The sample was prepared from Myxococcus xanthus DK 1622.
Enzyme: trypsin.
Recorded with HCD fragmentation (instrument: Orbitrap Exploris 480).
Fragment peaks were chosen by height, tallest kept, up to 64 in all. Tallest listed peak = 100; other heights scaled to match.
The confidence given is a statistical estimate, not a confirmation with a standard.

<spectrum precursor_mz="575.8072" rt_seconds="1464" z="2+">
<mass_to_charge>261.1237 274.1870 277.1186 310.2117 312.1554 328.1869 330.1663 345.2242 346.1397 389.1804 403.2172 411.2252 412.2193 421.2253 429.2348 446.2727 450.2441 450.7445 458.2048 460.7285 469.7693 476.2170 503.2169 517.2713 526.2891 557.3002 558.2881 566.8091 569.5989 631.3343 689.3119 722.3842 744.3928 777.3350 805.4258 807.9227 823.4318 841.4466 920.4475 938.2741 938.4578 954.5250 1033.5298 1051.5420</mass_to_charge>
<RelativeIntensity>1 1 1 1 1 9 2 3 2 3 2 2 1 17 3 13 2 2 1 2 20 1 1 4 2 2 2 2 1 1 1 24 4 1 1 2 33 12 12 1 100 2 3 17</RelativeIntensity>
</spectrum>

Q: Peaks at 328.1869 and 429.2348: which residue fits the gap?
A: Here the gap is 101.0479, a match for threonine (T) with its residue mass of 101.0477.

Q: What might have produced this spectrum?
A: VLDTFETIGR (firm)

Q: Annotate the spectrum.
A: 277.1186 internal FE | 312.1554 internal LDT-H2O | 328.1869 b3 | 330.1663 internal LDT | 345.2242 y3 | 403.2172 y7-H2O^2+ | 411.2252 b4-H2O | 412.2193 y7^2+ | 429.2348 b4 | 446.2727 y4 | 460.7285 y8-H2O^2+ | 517.2713 y9-H2O^2+ | 557.3002 y5-H2O | 558.2881 b5-H2O | 566.8091 parent-H2O^2+ | 722.3842 y6 | 805.4258 y7-H2O | 823.4318 y7 | 920.4475 y8-H2O | 938.4578 y8 | 1033.5298 y9-H2O | 1051.5420 y9